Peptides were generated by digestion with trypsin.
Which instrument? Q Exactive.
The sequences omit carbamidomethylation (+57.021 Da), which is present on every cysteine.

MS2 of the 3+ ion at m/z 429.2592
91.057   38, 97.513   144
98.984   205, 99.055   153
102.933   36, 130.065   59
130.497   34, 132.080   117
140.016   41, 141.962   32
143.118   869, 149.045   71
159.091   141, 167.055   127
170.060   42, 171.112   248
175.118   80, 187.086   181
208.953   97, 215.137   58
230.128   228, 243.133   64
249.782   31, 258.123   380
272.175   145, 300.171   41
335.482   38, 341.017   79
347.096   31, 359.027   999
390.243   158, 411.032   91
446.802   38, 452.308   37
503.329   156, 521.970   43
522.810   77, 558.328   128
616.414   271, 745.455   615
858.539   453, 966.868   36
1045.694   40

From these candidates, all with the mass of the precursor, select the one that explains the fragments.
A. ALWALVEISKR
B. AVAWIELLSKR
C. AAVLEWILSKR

B, AVAWIELLSKR. Ion types: b and y; matched: 3 for A, 9 for B and 5 for C.

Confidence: confident
Peak identities:
143.118  a(2)
159.091  immonium W
171.112  b(2)
175.118  y(1)
215.137  internal-IE-CO
230.128  internal-AW-CO
243.133  internal-IE
258.123  internal-AW
272.175  internal-WI-CO
300.171  internal-WI
390.243  y(3)
503.329  y(4)
522.810  y(8)++
558.328  y(9)++
616.414  y(5)
745.455  y(6)
858.539  y(7)